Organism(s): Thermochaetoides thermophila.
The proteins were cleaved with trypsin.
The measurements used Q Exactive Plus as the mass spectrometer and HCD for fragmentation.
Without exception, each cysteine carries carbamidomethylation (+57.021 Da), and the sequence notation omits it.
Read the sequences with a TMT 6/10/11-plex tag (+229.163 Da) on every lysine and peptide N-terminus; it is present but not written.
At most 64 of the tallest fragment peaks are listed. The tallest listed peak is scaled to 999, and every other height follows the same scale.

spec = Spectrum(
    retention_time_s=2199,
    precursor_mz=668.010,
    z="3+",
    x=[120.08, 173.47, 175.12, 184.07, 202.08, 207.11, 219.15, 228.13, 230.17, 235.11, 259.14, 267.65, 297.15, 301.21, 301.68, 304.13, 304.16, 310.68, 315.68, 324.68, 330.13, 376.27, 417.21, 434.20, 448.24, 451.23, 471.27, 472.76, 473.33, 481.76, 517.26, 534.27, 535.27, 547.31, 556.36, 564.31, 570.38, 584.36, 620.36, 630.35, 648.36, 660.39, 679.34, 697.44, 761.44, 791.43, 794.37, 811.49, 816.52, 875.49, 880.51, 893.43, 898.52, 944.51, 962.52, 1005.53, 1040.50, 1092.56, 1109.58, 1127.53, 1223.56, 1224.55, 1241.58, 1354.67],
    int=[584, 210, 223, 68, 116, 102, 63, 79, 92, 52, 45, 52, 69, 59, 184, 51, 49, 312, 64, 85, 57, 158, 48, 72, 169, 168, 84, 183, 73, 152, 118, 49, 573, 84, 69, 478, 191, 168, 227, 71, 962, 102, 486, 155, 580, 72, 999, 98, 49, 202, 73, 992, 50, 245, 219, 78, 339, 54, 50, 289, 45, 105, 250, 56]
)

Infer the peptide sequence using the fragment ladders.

The precursor at m/z 668.010 with charge 3+ has a neutral mass of 2001.008 Da.

Starting from water plus a proton (19.018), the y series reads from the C-terminus:
y1 175.12: +156.10 = R
y2 304.16: +129.04 = E
y3 451.23: +147.07 = F
y4 564.31: +113.08 = L/I
y5 679.34: +115.03 = D
y6 794.37: +115.03 = tentatively D
y7 893.43: +99.06 = V
y8 1040.50: +147.07 = F
y9 1127.53: +87.03 = S
y10 1241.58: +114.05 = N
y11 1354.67: +113.09 = L/I
Beyond the last y ion, up to the whole peptide (MH+): 647.35 = an unresolved gap

b ions: N-terminus first, starting mass one proton (1.007):
b1 301.21: +300.20 = A with the terminal +229.16
b2 448.24: +147.03 = M(+15.99)
b3 535.27: +87.03 = S
b4 648.36: +113.09 = L/I
b5 761.44: +113.08 = L/I
b6 875.49: +114.05 = N
b7 962.52: +87.03 = S
b8 1109.58: +147.06 = F

From these steps alone: AM[Oxidation]SLLNSFV(115.03 Da)DLFER. Read L as L or I.

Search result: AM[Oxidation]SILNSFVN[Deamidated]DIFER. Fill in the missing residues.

Gap 115.03 -> N[Deamidated] (115.027)
Calculated mass 2001.008 Da; observed 2001.008 Da.

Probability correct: 0.99
Interpreted peaks: y_6 at 794.37, y_7 at 893.43, b_4 at 648.36, imm F at 120.08, b_5 at 761.44, b_3 at 535.27, y_5 at 679.34, y_4 at 564.31, y_8 at 1040.50, y_9 at 1127.53, y_10 at 1241.58, b_7-18 at 944.51, a_4 at 620.36, y_1 at 175.12, b_7 at 962.52, b_6 at 875.49, b_2 at 448.24, b_4-64 at 584.36, y_3 at 451.23, b_5-64 at 697.44, b_3-18 at 517.26, NS internal at 202.08, y_10-17 at 1224.55, SF-28 internal at 207.11, b_6-64 at 811.49, whole tag at 230.17, b_3-64 at 471.27, LN internal at 228.13, y_3-17 at 434.20, b_4-18 at 630.35, NS-18 internal at 184.07, b_1 at 301.21, VN[Deamidated]D internal at 330.13, y_11 at 1354.67, b_8-17 at 1092.56, SF internal at 235.11, b_7-64 at 898.52, b_8 at 1109.58, y_2 at 304.16, y_10-18 at 1223.56